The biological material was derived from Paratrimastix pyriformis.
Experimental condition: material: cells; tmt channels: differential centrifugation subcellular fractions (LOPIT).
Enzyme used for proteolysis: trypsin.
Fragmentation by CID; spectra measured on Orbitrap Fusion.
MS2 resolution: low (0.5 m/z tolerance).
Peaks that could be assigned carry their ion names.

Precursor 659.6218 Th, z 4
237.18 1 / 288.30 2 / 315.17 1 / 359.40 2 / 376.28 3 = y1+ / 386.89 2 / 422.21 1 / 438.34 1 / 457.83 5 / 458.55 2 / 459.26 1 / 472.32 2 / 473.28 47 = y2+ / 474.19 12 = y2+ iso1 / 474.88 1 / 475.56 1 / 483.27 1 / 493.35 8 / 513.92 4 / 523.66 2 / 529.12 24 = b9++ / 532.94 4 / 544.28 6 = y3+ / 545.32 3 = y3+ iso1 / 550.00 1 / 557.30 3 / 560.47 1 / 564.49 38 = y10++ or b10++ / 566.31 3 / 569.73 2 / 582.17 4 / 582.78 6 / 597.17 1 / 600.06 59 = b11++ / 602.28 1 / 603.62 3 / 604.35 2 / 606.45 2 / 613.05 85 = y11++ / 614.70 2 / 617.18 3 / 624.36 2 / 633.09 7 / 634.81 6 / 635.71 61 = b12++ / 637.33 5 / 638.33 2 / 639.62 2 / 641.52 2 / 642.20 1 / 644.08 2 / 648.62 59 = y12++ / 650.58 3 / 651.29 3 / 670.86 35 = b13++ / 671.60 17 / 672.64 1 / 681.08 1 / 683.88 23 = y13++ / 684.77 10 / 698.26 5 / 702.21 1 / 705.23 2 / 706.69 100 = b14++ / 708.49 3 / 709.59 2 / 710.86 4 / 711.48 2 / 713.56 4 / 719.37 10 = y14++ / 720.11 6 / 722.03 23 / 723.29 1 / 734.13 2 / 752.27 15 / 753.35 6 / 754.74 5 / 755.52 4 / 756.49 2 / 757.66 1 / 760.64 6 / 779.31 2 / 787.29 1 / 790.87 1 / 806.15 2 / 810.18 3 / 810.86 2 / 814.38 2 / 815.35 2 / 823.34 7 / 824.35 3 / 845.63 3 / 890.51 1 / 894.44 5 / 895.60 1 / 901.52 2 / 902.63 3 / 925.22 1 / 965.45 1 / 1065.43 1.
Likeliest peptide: (tmt)-NPFLAAAAAAAAAAPTPAAGADAPK(tmt)
Confidence: 0.99
Mods: a TMT 6/10/11-plex tag on the N-terminus and a TMT 6/10/11-plex tag on K25 | Calculated monoisotopic mass: 2634.4535 Da | Error: +1.7 ppm | Intensity explained: 67% | Bond coverage: 8 of 24 | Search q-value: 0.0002 | Protein's organism: Paratrimastix pyriformis | Measured neutral mass: 2634.458 Da